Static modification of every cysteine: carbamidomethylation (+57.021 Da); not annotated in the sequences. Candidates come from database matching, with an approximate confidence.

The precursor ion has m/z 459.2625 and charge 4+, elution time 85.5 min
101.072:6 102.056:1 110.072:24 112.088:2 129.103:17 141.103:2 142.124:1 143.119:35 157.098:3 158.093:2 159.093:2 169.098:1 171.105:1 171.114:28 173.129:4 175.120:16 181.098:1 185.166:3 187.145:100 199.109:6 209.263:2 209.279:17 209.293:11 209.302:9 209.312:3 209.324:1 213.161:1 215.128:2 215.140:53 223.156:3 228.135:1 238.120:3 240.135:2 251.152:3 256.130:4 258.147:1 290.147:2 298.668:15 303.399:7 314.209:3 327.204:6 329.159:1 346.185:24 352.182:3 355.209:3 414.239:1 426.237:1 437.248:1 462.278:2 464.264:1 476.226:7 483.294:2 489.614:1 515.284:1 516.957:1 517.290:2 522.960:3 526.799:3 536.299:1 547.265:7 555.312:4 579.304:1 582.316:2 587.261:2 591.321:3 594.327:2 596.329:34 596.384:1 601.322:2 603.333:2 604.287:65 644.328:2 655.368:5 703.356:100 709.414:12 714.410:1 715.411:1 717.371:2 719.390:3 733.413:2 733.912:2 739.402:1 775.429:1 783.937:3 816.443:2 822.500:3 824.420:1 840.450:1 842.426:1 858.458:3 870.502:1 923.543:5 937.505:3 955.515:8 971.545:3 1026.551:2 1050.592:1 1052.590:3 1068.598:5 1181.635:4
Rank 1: VAPTGVKEETLIHIGNR
Reliability: 99%
Also possible: none
Molecular formula: C80H136N24O25
Error: +5.5 ppm
Share of listed intensity explained: 35%
Cleavages seen: 13 of 16
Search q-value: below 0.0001
Protein match: 2-oxoglutarate dehydrogenase, mitochondrial (Ogdh1, A8JNU6)
Taxon: Drosophila melanogaster
Neutral mass: 1833.021 Da
Stretches of unproven order: V1-A2, H13-I14, G15-N16
Peak annotations:
143.119: a2+
596.329: y5+
171.114: b2+
110.072: immonium H
346.185: y3+
175.120: y1+
298.668: y5++
709.414: y6+
327.204: b7++
655.368: y11++
923.543: y8+
1181.635: y10+
555.312: y15+++
256.130: internal-PTG
822.500: y7+
355.209: y6++
522.960: y14+++
783.937: y14++
1052.590: y9+
591.321: y10++
526.799: y9++
238.120: internal-PTG-H2O
462.278: y8++
733.912: y13++ iso1
240.135: internal-TGV-H2O
483.294: internal-PTGVK
112.088: immonium R-NH3
582.316: y10-H2O++
158.093: y1-NH3+
733.413: y13++
437.248: y11+++
102.056: immonium E
414.239: internal-GVKE
775.429: y14-NH3++
426.237: b5+
329.159: y3-NH3+
258.147: internal-TGV
579.304: y5-NH3+

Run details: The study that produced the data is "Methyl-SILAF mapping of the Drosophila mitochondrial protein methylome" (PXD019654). The sample originates from Drosophila melanogaster. Proteolysis was carried out with trypsin. Spectra were acquired by HCD fragmentation.